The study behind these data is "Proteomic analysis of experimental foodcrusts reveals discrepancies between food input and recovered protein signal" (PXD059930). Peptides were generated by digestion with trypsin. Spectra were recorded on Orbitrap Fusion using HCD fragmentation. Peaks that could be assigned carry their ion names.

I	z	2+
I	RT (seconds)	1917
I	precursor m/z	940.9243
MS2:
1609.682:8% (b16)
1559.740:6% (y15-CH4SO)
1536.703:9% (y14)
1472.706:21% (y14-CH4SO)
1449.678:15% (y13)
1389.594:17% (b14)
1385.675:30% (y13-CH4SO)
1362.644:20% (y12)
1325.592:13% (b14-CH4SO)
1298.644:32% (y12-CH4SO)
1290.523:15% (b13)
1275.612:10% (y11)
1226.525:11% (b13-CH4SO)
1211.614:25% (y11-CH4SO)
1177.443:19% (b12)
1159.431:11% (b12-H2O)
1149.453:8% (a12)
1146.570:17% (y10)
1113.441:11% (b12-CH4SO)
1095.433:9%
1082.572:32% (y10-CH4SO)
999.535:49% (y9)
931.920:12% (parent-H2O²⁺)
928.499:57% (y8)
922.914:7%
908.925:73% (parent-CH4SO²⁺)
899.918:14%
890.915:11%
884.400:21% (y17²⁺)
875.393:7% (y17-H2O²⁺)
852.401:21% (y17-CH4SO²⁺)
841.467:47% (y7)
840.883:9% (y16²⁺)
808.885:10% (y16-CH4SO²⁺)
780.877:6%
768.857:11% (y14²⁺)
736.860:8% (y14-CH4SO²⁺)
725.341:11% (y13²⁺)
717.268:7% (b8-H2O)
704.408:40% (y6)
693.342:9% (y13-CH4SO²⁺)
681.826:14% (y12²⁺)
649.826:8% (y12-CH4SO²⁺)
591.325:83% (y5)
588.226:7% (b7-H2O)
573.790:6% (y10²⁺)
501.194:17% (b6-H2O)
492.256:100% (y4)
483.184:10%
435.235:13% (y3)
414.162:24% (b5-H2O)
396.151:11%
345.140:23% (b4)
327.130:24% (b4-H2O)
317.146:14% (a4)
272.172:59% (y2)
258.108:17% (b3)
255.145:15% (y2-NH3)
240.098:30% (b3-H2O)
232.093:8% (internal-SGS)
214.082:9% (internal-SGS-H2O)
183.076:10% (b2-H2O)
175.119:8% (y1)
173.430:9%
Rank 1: [+42.0106]-ASGSSSSEM[+15.9949]ASHIVGYPR
Match confidence: almost certain
Formula: C77H121N23O30S
Precursor error: -1.6 ppm
Share of listed intensity explained: 94%
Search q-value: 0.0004
Protein's organism: Beta vulgaris
Observed mass: 1879.834 Da
Stretches of unproven order: none